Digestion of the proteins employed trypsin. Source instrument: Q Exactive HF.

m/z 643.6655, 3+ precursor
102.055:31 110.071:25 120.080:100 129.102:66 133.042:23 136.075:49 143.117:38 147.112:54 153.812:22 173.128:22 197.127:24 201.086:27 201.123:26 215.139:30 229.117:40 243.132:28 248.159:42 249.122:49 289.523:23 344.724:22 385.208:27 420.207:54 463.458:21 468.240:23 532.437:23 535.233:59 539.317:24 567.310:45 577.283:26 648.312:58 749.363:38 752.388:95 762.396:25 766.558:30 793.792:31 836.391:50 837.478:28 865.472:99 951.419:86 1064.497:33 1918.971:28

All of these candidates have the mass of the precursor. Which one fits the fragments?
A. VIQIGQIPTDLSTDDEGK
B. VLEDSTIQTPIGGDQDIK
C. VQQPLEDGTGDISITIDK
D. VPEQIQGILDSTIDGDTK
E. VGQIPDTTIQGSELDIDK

D
Matches (b and y ions) = 1 for A, 1 for B, 1 for C, 13 for D and 1 for E.

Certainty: 99%
Assigned peaks:
b8: 865.472
b7: 752.388
y9: 951.419
y1-H2O: 129.102
y5: 535.233
y6: 648.312
y1: 147.112
y4: 420.207
y8: 836.391
b5: 567.310
y2: 248.159
LD internal: 229.117
y7: 749.363
y10: 1064.497
immonium E: 102.055
TI internal: 215.139
a8: 837.478
LD-CO internal: 201.123
a5: 539.317
b2: 197.127
PEQI internal: 468.240